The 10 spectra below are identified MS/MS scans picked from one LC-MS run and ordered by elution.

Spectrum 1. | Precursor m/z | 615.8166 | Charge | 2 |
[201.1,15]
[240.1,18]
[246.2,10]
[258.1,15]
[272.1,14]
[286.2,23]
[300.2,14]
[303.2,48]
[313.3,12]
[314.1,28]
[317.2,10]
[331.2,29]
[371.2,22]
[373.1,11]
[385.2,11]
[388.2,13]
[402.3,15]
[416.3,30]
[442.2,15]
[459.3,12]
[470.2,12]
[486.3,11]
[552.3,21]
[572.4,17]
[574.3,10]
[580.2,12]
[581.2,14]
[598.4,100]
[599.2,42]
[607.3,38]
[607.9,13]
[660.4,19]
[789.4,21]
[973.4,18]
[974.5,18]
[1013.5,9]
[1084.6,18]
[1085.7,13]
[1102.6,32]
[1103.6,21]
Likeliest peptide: KEALEQENAAK
Conf.: 99%
Lower-ranked matches: none
Bonds covered: 6 of 10 | Taxon: Prymnesium parvum | Precursor neutral mass: 1229.619 Da
Peaks accounted for:
660.4 → y6
789.4 → y7 +E
1102.6 → y10 +EAL
258.1 → b2 +KE
442.2 → b4 +AL
286.2 → b5^2+ +E
1013.5 → b9
1084.6 → b10 +A
201.1 → y2-NH3
385.2 → y4-H2O
240.1 → b2-H2O
1085.7 → b10 isotope
1103.6 → y10 isotope

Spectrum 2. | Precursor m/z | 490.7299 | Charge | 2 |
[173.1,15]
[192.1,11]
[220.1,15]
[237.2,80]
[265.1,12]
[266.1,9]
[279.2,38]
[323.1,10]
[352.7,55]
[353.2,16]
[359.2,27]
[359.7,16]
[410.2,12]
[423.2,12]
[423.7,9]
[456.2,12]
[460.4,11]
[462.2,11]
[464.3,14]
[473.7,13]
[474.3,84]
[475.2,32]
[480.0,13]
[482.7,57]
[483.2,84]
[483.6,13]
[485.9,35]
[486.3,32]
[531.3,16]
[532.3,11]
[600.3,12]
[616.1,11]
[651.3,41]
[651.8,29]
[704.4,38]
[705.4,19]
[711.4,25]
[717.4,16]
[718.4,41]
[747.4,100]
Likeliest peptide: YTGEAHFR
Conf.: 90%
Lower-ranked matches: none
Bonds covered: 1 of 7 | Taxon: Prymnesium parvum | Precursor neutral mass: 979.445 Da
Peaks accounted for:
265.1 → b2 +YT
237.2 → a2

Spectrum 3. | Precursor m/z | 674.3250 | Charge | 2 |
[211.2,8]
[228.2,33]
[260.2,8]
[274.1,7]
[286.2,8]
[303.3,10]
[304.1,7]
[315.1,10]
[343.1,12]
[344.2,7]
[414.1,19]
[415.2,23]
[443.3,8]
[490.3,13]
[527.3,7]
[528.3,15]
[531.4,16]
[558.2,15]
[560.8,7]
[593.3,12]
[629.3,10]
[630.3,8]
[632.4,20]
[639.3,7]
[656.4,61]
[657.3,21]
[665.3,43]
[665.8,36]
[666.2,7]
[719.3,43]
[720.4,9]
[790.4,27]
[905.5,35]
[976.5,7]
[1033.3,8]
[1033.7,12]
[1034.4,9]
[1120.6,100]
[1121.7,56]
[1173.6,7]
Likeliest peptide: VQSGADASTGEAVR
Conf.: 99%
Lower-ranked matches: none
Bonds covered: 10 of 13 | Taxon: Prymnesium parvum | Precursor neutral mass: 1346.635 Da
Peaks accounted for:
274.1 → y2 +VR
531.4 → y5 +GEA
632.4 → y6 +T
719.3 → y7 +S
790.4 → y8 +A
905.5 → y9 +D
976.5 → y10 +A
1033.7 → y11 +G
1120.6 → y12 +S
560.8 → y12^2+
228.2 → b2 +VQ
315.1 → b3 +S
443.3 → b5 +GA
558.2 → b6 +D
629.3 → b7 +A
1173.6 → b13
211.2 → b2-NH3
415.2 → a5
665.3 → parent-H2O^2+
720.4 → y7 isotope
1121.7 → y12 isotope

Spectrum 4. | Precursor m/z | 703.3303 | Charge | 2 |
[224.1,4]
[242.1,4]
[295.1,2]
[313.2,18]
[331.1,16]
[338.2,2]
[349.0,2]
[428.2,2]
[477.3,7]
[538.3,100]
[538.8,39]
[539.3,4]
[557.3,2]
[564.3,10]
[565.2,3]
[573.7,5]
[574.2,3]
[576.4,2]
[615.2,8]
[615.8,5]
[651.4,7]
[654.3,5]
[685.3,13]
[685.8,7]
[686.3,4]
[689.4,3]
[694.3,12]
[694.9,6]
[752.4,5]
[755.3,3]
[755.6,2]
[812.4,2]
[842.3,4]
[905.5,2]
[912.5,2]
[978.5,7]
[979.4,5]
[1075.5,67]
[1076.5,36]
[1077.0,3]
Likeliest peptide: ASTAPPETSPEYR
Conf.: 99%
Lower-ranked matches: none
Bonds covered: 7 of 12 | Taxon: Prymnesium parvum | Precursor neutral mass: 1404.646 Da
Peaks accounted for:
338.2 → y2 +YR
564.3 → y4 +PE
651.4 → y5 +S
752.4 → y6 +T
978.5 → y8 +PE
1075.5 → y9 +P
538.3 → y9^2+
573.7 → y10^2+ +A
331.1 → b4
428.2 → b5 +P
654.3 → b7 +PE
755.3 → b8 +T
842.3 → b9 +S
615.2 → y11-H2O^2+
242.1 → b3-H2O
313.2 → b4-H2O
694.3 → parent-H2O^2+
565.2 → y4 isotope
979.4 → y8 isotope
1076.5 → y9 isotope

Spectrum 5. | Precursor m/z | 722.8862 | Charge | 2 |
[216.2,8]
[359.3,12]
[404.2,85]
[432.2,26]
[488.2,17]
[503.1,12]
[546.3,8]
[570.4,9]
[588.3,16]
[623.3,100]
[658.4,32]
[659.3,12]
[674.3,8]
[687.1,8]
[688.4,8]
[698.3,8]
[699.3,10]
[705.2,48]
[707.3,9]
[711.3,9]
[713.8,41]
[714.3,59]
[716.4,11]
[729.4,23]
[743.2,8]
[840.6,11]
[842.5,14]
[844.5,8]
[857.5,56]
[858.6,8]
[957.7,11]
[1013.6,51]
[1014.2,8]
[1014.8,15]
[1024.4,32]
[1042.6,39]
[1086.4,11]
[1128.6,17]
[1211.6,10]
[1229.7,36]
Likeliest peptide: SKTDGVQAGIEALR
Conf.: 99%
Lower-ranked matches: none
Bonds covered: 9 of 13 | Taxon: Prymnesium parvum | Precursor neutral mass: 1443.758 Da
Peaks accounted for:
359.3 → y3 +ALR
488.2 → y4 +E
658.4 → y6 +GI
729.4 → y7 +A
857.5 → y8 +Q
1013.6 → y10 +GV
1128.6 → y11 +D
1229.7 → y12 +T
216.2 → b2 +SK
432.2 → b4 +TD
588.3 → b6 +GV
716.4 → b7 +Q
844.5 → b9 +AG
840.6 → y8-NH3
1211.6 → y12-H2O
698.3 → b7-H2O
699.3 → b7-NH3
404.2 → a4
688.4 → a7
570.4 → b6-H2O or b12-H2O^2+
714.3 → parent-H2O^2+
659.3 → y6 isotope
858.6 → y8 isotope

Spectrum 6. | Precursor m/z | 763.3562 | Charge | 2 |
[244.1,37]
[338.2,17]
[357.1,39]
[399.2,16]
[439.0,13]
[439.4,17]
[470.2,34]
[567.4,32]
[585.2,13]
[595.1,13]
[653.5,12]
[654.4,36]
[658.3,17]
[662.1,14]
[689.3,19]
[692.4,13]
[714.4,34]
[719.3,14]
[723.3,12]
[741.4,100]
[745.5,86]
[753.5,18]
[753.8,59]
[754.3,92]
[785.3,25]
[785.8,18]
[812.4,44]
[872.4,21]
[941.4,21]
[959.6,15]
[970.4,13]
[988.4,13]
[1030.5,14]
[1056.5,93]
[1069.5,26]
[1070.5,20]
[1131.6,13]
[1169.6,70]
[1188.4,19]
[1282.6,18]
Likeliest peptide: TNGSAASPWSAPSHR
Conf.: 90%
Lower-ranked matches: none
Bonds covered: 4 of 14 | Taxon: Prymnesium parvum | Precursor neutral mass: 1524.698 Da
Peaks accounted for:
399.2 → y3 +SHR
567.4 → y5 +AP
654.4 → y6 +S
872.4 → b9
959.6 → b10 +S
1030.5 → b11 +A
941.4 → b10-H2O
658.3 → a8
754.3 → parent-H2O^2+

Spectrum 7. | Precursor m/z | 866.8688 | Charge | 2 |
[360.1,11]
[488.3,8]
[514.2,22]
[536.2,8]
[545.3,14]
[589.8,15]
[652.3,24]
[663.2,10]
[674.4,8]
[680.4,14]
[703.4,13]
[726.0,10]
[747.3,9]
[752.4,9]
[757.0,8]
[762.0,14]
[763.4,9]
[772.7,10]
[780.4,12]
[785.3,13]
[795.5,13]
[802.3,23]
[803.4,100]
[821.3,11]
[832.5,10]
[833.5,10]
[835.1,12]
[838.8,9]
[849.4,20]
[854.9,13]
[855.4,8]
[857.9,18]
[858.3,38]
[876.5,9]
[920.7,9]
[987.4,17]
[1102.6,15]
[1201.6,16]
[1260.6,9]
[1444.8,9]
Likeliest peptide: GEDDDVDGQEQWLAR
Conf.: 99%
Lower-ranked matches: none
Bonds covered: 6 of 14 | Taxon: Prymnesium parvum | Precursor neutral mass: 1731.723 Da
Peaks accounted for:
545.3 → y4
802.3 → y6 +EQ
987.4 → y8 +GQ
1102.6 → y9 +D
1201.6 → y10 +V
803.4 → b8
514.2 → b5-H2O
785.3 → b8-H2O or y6-NH3
858.3 → parent-H2O^2+

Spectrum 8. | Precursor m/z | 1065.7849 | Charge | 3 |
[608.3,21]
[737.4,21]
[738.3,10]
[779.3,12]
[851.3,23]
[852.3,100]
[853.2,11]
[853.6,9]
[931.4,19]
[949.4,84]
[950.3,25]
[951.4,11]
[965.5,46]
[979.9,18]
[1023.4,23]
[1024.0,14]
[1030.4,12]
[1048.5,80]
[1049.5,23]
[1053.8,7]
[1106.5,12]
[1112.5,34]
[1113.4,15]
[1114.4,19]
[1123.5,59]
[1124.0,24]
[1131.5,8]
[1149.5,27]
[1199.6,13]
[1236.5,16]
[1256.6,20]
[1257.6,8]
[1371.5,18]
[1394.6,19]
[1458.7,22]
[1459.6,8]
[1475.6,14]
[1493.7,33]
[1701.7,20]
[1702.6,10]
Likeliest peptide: AGAC(+57.02)STC(+57.02)AGIVTSGTVDQSDGSFLDEDQM(+15.99)AK picked at isotope +1
Conf.: 90%
Lower-ranked matches: none
Bonds covered: 16 of 30 | Precursor neutral mass: 3194.333 Da (M+1 peak)
Peaks accounted for:
608.3 → y5
737.4 → y6 +E
852.3 → y7 +D
965.5 → y8 +L
1112.5 → y9 +F
1199.6 → y10 +S
1256.6 → y11 +G
1371.5 → y12 +D
1458.7 → y13 +S
1701.7 → y15 +DQ
851.3 → y15^2+
979.9 → y18^2+ +GTV
1023.4 → y19^2+ +S
1123.5 → y21^2+ +VT
779.3 → b8
949.4 → b10 +GI
1048.5 → b11 +V
1149.5 → b12 +T
1236.5 → b13 +S
1394.6 → b15 +GT
1493.7 → b16 +V
931.4 → b10-H2O
1030.4 → b11-H2O
1131.5 → b12-H2O
1475.6 → b16-H2O
1106.5 → b23-H2O^2+
738.3 → y6 isotope
853.2 → y7 isotope
950.3 → b10 isotope
1049.5 → b11 isotope
1113.4 → y9 isotope
1257.6 → y11 isotope
1459.6 → y13 isotope
1702.6 → y15 isotope

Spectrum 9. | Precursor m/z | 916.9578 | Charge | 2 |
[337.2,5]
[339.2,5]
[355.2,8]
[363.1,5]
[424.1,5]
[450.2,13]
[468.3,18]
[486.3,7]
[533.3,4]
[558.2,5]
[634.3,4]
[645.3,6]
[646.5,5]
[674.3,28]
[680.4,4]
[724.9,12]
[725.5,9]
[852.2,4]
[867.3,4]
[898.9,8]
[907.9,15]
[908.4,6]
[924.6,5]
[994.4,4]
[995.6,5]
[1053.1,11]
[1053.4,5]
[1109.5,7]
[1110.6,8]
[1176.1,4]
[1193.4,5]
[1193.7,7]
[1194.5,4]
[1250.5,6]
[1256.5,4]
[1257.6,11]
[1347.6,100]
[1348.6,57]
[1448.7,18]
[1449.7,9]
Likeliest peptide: IGTITPGPGDYDLTAWR
Conf.: 90%
Lower-ranked matches: none
Bonds covered: 6 of 16 | Taxon: Prymnesium parvum | Precursor neutral mass: 1831.901 Da
Peaks accounted for:
533.3 → y4
924.6 → y7 +YDL
1193.7 → y10 +PGD
1250.5 → y11 +G
1347.6 → y12 +P
674.3 → y12^2+
1448.7 → y13 +T
724.9 → y13^2+
486.3 → b5
468.3 → b5-H2O
907.9 → parent-H2O^2+
1348.6 → y12 isotope
1449.7 → y13 isotope

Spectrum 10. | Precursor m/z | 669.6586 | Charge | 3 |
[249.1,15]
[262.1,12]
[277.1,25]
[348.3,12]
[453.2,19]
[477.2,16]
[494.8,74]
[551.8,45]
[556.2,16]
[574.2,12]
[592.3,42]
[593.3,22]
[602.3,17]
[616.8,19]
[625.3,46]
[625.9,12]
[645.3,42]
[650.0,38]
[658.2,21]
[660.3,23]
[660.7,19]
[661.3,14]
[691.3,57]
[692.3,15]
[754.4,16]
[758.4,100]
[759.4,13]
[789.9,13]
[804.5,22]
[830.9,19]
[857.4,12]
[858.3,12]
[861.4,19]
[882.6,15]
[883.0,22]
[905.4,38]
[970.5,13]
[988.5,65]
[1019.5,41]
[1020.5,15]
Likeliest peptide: FEAPEALFNPSLVDSDQK
Conf.: 99%
Lower-ranked matches: none
Bonds covered: 11 of 17 | Taxon: Prymnesium parvum | Precursor neutral mass: 2005.954 Da
Peaks accounted for:
477.2 → y4
592.3 → y5 +D
691.3 → y6 +V
804.5 → y7 +L
988.5 → y9 +PS
494.8 → y9^2+
551.8 → y10^2+ +N
625.3 → y11^2+ +F
830.9 → y15^2+
277.1 → b2 +FE
574.2 → b5 +APE
645.3 → b6 +A
758.4 → b7 +L
905.4 → b8 +F
1019.5 → b9 +N
602.3 → b11^2+ +PS
556.2 → b5-H2O
650.0 → b12-H2O^2+
249.1 → a2
593.3 → y5 isotope
692.3 → y6 isotope
759.4 → b7 isotope
1020.5 → b9 isotope

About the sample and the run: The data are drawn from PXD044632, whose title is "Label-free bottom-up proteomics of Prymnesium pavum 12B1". Sample from Prymnesium parvum. Sample conditions: strain: 12B1; material: lyophilized cell pellet; extract: tryptic peptides (urea/SDS lysate). Protein cleavage by trypsin. Instrument and fragmentation method: Orbitrap Fusion, CID. Low-resolution MS/MS; allow 0.5 m/z on fragment masses.